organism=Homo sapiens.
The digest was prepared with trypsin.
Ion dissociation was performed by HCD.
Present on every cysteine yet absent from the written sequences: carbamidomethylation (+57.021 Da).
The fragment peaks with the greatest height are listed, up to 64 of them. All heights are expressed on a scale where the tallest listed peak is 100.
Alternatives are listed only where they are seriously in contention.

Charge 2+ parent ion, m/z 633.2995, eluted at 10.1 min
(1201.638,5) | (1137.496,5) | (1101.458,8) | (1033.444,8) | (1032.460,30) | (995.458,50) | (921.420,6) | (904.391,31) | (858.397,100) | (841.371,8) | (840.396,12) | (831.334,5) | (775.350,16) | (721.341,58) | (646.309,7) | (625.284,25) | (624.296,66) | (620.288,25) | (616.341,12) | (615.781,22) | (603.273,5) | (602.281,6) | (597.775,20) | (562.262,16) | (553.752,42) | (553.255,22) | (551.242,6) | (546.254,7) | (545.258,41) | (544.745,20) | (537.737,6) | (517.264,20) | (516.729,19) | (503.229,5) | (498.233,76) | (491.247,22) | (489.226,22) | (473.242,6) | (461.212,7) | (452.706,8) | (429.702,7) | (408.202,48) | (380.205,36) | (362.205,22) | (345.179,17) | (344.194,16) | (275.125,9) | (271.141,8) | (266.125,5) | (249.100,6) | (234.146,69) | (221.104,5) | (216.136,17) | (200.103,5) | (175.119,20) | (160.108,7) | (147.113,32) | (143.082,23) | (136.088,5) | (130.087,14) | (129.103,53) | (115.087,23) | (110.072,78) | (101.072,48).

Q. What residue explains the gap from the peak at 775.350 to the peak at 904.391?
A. gap=129.041; residue=glutamate (E); residue mass=129.043

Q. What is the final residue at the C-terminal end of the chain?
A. Lysine (K).

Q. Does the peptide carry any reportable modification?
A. No.

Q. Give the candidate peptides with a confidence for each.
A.
- AAQHHTEEQSK - 99%

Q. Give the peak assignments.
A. 101.072 -> immonium Q, 110.072 -> immonium H, 115.087 -> a2, 129.103 -> y1-H2O, 130.087 -> y1-NH3, 143.082 -> b2, 147.113 -> y1, 200.103 -> internal AQ, 216.136 -> y2-H2O, 234.146 -> y2, 266.125 -> internal QH, 271.141 -> b3, 275.125 -> internal HH, 344.194 -> y3-H2O, 345.179 -> y3-NH3, 362.205 -> y3, 380.205 -> a4, 408.202 -> b4, 429.702 -> y7²⁺, 473.242 -> y4-H2O, 489.226 -> y8-H2O²⁺, 491.247 -> y4, 498.233 -> y8²⁺, 516.729 -> b9²⁺, 517.264 -> a5, 545.258 -> b5, 551.242 -> b10-H2O²⁺, 553.255 -> y9-H2O²⁺, 553.752 -> y9-NH3²⁺, 562.262 -> y9²⁺, 597.775 -> y10²⁺, 602.281 -> y5-H2O, 620.288 -> y5, 624.296 -> precursor-H2O²⁺, 646.309 -> b6, 721.341 -> y6, 775.350 -> b7, 841.371 -> y7-NH3, 858.397 -> y7, 904.391 -> b8, 995.458 -> y8, 1032.460 -> b9

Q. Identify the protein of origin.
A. RNA-binding protein 28 (RBM28, Q9NW13), residues 623 to 633.